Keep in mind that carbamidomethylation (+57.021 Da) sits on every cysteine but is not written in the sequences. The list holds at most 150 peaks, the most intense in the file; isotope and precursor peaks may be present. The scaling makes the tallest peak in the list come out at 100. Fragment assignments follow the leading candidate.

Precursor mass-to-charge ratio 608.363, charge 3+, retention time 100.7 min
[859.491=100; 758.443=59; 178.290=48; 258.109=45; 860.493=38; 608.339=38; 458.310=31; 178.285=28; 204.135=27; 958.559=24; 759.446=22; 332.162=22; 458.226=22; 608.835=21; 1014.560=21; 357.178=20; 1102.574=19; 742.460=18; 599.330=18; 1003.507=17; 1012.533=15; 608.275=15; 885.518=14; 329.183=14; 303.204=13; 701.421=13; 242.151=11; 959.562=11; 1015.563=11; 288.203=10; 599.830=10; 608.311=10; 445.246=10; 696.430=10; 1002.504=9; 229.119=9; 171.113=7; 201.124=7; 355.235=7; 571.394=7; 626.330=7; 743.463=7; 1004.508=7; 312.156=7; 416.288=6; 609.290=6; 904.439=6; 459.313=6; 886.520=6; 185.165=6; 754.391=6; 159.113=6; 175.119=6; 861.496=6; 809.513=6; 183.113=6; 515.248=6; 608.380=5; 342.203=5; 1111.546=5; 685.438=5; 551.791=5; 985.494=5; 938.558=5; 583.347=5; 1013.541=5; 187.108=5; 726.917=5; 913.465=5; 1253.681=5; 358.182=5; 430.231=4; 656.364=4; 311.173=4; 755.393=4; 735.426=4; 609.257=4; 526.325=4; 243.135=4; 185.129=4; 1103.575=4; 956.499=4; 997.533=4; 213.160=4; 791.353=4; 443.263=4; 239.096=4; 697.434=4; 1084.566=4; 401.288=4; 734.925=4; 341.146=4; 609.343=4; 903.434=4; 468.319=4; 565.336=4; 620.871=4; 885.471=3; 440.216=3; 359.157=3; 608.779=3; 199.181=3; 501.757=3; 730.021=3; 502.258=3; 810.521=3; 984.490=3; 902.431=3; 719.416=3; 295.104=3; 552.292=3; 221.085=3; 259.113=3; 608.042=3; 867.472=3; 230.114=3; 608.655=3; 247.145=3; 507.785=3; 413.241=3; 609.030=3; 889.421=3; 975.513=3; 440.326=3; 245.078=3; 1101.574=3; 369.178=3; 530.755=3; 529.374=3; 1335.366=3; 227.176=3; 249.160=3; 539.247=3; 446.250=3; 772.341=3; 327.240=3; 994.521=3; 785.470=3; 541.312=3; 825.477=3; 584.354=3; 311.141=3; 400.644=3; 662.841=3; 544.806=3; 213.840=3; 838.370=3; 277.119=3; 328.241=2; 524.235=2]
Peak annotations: 175.12 (y1 +R), 288.20 (y2 +I), 401.29 (y3 +L), 458.31 (y4 +G), 571.39 (y5 +L), 685.44 (y6 +N), 742.46 (y7 +G), 885.52 (y8 +E[Methyl]), 443.26 (y8(2+)), 1014.56 (y9 +E), 507.79 (y9(2+)), 620.87 (y11(2+) +LI), 734.93 (y13(2+) +LD), 171.11 (b2 +GL), 242.15 (b3 +A), 355.24 (b4 +L), 468.32 (b5 +L), 583.35 (b6 +D), 696.43 (b7 +L), 809.51 (b8 +I), 938.56 (b9 +E), 997.53 (y9-NH3), 565.34 (b6-H2O), 327.24 (a4), 440.33 (a5), 342.20 (int. LLD), 413.24 (int. ALLD), 459.31 (y4 13C), 584.35 (b6 13C), 697.43 (b7 13C), 735.43 (y13(2+) 13C), 743.46 (y7 13C), 810.52 (b8 13C), 886.52 (y8 13C), 1015.56 (y9 13C)
Leading candidate: GLALLDLIEE[Methyl]GNLGLIR
Estimated probability: 90%
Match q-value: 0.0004 | Protein: RNA polymerase sigma factor RpoS (rpoS, P13445) | Location: 113-129 | Protein's organism: Escherichia coli | Neutral mass: 1822.067 Da | Residues whose order the peaks leave open: G1-L2

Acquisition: The sample was obtained from Escherichia coli. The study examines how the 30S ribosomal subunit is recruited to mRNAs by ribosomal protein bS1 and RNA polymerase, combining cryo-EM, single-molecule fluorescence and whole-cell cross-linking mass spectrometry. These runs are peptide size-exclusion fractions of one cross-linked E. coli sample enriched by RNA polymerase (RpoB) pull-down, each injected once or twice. Whole-cell cross-linking of E. coli, RpoB pull-down, digestion, peptide size-exclusion chromatography fractionation; LC-MS/MS on Orbitrap Fusion Lumos. Recorded for this sample: fraction: peptide SEC fraction 8. Digestion: trypsin. Setup: Orbitrap Fusion Lumos, HCD.